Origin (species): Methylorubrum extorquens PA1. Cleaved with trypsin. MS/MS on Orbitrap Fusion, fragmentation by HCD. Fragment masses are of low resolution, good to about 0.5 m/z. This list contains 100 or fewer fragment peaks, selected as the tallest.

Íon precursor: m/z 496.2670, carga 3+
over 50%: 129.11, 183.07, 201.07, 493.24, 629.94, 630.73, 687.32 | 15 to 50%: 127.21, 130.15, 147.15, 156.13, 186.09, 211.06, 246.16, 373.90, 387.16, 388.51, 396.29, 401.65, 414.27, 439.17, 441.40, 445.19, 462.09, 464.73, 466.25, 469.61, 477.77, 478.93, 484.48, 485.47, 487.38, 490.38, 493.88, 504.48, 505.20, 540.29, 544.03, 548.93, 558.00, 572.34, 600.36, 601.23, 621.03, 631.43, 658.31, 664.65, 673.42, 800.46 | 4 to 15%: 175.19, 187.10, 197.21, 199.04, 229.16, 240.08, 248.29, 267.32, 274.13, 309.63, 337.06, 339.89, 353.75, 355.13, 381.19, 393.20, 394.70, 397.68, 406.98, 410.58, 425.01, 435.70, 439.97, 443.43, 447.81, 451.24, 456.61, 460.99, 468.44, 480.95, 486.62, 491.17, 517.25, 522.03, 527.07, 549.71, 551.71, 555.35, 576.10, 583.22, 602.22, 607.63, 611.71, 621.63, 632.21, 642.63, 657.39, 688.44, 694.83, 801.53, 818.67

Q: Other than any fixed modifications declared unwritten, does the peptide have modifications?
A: None to report.

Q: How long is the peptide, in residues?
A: Residues: 15.

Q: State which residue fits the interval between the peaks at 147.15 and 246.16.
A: That is a gap of 99.01, so it matches valine (V) (residue mass 99.07).

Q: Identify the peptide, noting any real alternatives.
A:
- EVGSEGKLGGQAQVK (firm, 99%)

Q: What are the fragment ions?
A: 129.11 = y1-H2O, 147.15 = y1, 201.07 = a2, 229.16 = b2, 246.16 = y2, 445.19 = y4, 493.24 = y10^2, 522.03 = b11^2, 558.00 = y11^2, 629.94 = y13^2, 687.32 = y7 or b7, 800.46 = y8 or b8

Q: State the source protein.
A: histidine kinase (KEC54_09565, A0AAX3WLS2), residues 161 to 175 (other genes whose proteins hold it: 1).

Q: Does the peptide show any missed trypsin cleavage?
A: Number missed: 1, directly after K7.

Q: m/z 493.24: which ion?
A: mz=493.24; ion=y10^2; description=the last 10 residues (GKLGGQAQVK), charge 2+

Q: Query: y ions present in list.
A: y1, y2, y4, y10, y11 and y13.